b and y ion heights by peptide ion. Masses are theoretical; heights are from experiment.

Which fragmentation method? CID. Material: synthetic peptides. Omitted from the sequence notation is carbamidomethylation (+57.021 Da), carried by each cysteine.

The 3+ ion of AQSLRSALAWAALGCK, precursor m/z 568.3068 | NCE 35
200.103|5 (b2)
239.128|1 (y4^2)
278.664|1 (b5^2)
287.135|1 (b3)
307.143|9 (y2)
310.165|2 (y6^2)
322.180|2 (b6^2)
357.698|6 (b7^2)
364.165|74 (y3)
400.219|8 (b4)
403.205|32 (y7^2)
414.240|15 (b8^2)
438.723|13 (y8^2)
449.759|36 (b9^2)
477.249|49 (y4)
495.266|10 (y9^2)
530.784|7 (y10^2)
542.799|83 (b10^2)
548.286|84 (y5)
556.320|48 (b5)
574.300|1 (y11^2)
578.317|40 (b11^2)
613.836|67 (b12^2)
619.323|48 (y6)
643.352|16 (b6)
670.378|100 (b13^2)
698.888|19 (b14^2)
714.389|12 (b7)
752.409|39 (y14^2)
778.904|25 (b15^2)
805.403|33 (y7)
816.438|2 (y15^2)
827.473|11 (b8)
876.440|10 (y8)
898.510|23 (b9)
989.524|4 (y9)
1084.590|2 (b10)
1155.627|1 (b11)
1226.664|1 (b12)
1396.770|1 (b14)

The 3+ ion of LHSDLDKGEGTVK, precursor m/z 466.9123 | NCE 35
147.113|2 (y1)
174.118|1 (y3^2)
227.108|1 (b4^2)
246.181|1 (y2)
251.150|28 (b2)
267.150|1 (y5^2)
295.661|1 (y6^2)
338.182|1 (b3)
341.164|1 (b6^2)
347.229|1 (y3)
359.708|13 (y7^2)
404.250|5 (y4)
405.211|1 (b7^2)
417.222|4 (y8^2)
433.722|2 (b8^2)
453.209|12 (b4)
473.764|15 (y9^2)
498.243|2 (b9^2)
526.754|1 (b10^2)
531.277|4 (y10^2)
533.293|3 (y5)
566.293|17 (b5)
574.793|100 (y11^2)
577.278|2 (b11^2)
590.314|25 (y6)
626.812|4 (b12^2)
643.323|11 (y12^2)
681.320|10 (b6)
718.409|3 (y7)
809.415|1 (b7)
833.436|1 (y8)
866.437|1 (b8)
946.520|1 (y9)
995.479|1 (b9)
1052.501|1 (b10)
1061.547|1 (y10)
1148.579|1 (y11)
1153.548|1 (b11)

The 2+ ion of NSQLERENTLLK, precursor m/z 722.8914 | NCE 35
260.197|23 (y2)
330.141|11 (b3)
359.211|1 (y6^2)
364.688|1 (b6^2)
373.281|9 (y3)
429.209|2 (b7^2)
437.261|2 (y7^2)
443.225|9 (b4)
474.329|8 (y4)
486.231|6 (b8^2)
536.755|44 (b9^2)
558.325|7 (y9^2)
572.267|7 (b5)
588.372|23 (y5)
593.297|14 (b10^2)
622.354|13 (y10^2)
649.839|9 (b11^2)
665.870|17 (y11^2)
717.414|1 (y6)
728.369|5 (b6)
857.411|29 (b7)
873.515|34 (y7)
971.454|18 (b8)
1002.558|14 (y8)
1072.502|33 (b9)
1115.642|12 (y9)
1185.586|100 (b10)
1243.700|2 (y10)
1298.670|88 (b11)
1330.733|1 (y11)

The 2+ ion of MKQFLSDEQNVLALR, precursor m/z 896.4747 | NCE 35
260.143|2 (b2)
288.203|8 (y2)
359.240|15 (y3)
388.201|14 (b3)
407.251|3 (y7^2)
472.324|29 (y4)
490.231|3 (b8^2)
529.285|4 (y9^2)
535.270|13 (b4)
554.261|3 (b9^2)
571.393|9 (y5)
572.801|8 (y10^2)
611.282|2 (b10^2)
629.344|3 (y11^2)
648.354|28 (b5)
660.816|6 (b11^2)
685.436|20 (y6)
717.358|9 (b12^2)
735.386|18 (b6)
766.907|16 (y13^2)
809.419|7 (b14^2)
813.494|24 (y7)
850.413|42 (b7)
942.537|46 (y8)
979.455|9 (b8)
1057.564|39 (y9)
1107.514|8 (b9)
1144.596|100 (y10)
1221.557|5 (b10)
1257.680|35 (y11)
1320.625|15 (b11)
1404.748|36 (y12)
1433.709|18 (b12)
1504.746|7 (b13)
1532.807|14 (y13)
1617.830|22 (b14)

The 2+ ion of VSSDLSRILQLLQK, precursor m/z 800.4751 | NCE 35
274.140|1 (b3)
275.171|9 (y2)
373.196|1 (b7^2)
388.255|19 (y3)
389.167|5 (b4)
428.287|2 (y7^2)
429.738|1 (b8^2)
486.280|4 (b9^2)
501.340|26 (y4)
502.251|6 (b5)
549.853|3 (y9^2)
550.309|29 (b10^2)
589.283|3 (b6)
606.395|62 (y10^2)
606.851|62 (b11^2)
629.398|16 (y5)
663.393|4 (b12^2)
707.425|16 (y12^2)
727.422|5 (b13^2)
742.482|20 (y6)
745.384|19 (b7)
750.941|12 (y13^2)
855.566|9 (y7)
858.468|20 (b8)
971.552|60 (b9)
1011.667|5 (y8)
1098.699|11 (y9)
1099.611|68 (b10)
1211.783|4 (y10)
1212.695|66 (b11)
1325.779|100 (b12)
1326.810|57 (y11)
1413.842|1 (y12)
1453.837|33 (b13)
1500.874|1 (y13)

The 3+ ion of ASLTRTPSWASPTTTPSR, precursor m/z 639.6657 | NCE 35
180.106|1 (y3^2)
262.151|2 (y2)
265.158|1 (b5^2)
272.160|6 (b3)
281.153|1 (y5^2)
315.682|2 (b6^2)
359.204|16 (y3)
364.208|2 (b7^2)
373.208|3 (b4)
380.203|71 (y7^2)
423.719|20 (y8^2)
459.238|9 (y9^2)
460.251|14 (y4)
500.764|15 (b9^2)
529.309|14 (b5)
536.283|56 (b10^2)
552.278|13 (y10^2)
561.299|32 (y5)
579.799|67 (b11^2)
628.325|62 (b12^2)
630.357|96 (b6)
644.320|3 (y12^2)
662.347|20 (y6)
678.849|13 (b13^2)
694.844|6 (y13^2)
727.410|3 (b7)
729.373|18 (b14^2)
759.400|100 (y7)
779.897|11 (b15^2)
814.442|22 (b8)
823.418|15 (y15^2)
828.423|22 (b16^2)
846.432|39 (y8)
871.939|12 (b17^2)
879.960|9 (y16^2)
917.469|13 (y9)
923.476|4 (y17^2)
1000.521|15 (b9)
1071.558|17 (b10)
1103.548|3 (y10)
1158.590|28 (b11)
1190.580|1 (y11)
1255.643|1 (b12)
1287.633|1 (y12)